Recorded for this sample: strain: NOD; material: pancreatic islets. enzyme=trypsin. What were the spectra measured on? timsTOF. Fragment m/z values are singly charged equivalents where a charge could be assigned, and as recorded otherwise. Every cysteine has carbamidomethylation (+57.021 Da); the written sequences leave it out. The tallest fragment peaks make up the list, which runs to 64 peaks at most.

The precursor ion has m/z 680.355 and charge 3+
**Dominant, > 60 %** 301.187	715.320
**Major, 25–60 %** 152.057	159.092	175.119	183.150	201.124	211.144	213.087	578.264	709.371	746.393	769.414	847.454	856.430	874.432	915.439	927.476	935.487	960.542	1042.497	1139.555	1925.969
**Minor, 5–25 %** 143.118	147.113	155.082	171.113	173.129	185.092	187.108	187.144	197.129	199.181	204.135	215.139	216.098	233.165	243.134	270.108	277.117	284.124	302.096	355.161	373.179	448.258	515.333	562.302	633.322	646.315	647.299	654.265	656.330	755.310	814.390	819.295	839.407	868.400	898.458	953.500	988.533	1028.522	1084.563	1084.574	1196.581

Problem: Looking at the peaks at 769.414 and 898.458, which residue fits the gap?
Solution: The step is 129.044; glutamate (E) has residue mass 129.043 and matches it.

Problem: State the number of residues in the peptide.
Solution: 18 residues in total.

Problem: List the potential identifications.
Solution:
1. LPTDTLQELLTVHAACEK, 99%

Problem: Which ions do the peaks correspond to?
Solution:
y1+: 147.11
a2+: 183.15
b2+: 211.14
y10-H2O++: 562.30
y5+: 578.26
internal-PTDTLQ: 656.33
y6+: 715.32
b7+: 769.41
y7+: 814.39
b8+: 898.46
y8+: 915.44
y9+: 1028.52
y17+: 1925.97

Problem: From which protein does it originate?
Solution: Guanylate-binding protein 3 (Gbp3, Q61107), residues 338 to 355.

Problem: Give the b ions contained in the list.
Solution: b2, b7 and b8.